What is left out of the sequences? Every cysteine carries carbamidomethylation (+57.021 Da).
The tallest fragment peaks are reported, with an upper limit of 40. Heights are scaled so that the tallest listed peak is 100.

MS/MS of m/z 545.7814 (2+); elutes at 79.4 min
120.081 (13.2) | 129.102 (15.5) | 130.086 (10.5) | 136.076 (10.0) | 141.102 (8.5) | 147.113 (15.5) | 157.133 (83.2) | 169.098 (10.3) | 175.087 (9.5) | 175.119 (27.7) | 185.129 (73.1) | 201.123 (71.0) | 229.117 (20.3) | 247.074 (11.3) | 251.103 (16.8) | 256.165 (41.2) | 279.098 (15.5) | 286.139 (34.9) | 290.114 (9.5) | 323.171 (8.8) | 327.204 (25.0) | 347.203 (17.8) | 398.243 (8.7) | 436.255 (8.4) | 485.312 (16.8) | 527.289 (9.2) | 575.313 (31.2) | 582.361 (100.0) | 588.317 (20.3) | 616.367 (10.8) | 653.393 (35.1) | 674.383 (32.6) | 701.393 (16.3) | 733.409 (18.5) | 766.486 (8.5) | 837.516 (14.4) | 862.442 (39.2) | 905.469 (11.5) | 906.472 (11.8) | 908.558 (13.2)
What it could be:
1. DLGMVLDTAR: 0.99
PTMs: none
Chemical formula: C45H79N13O16S
Calculated monoisotopic mass: 1089.5488 Da
Bond coverage: 6 of 9
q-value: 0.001
From protein: L-threonate dehydrogenase (ygbJ, Q1LMB2)
Protein positions: 242-251
Protein's organism: Cupriavidus metallidurans
Neutral mass: 1089.548 Da
Peak annotations: 175.119 -> y1, 201.123 -> a2, 229.117 -> b2, 286.139 -> b3, 347.203 -> y3, 575.313 -> y5, 674.383 -> y6, 862.442 -> y8

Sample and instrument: Organism(s): Cupriavidus metallidurans CH34. Sample details: medium: Tris-buffered mineral salt medium with sodium gluconate. Protease for the digest: trypsin. Recorded with HCD fragmentation (instrument: Orbitrap Exploris 480).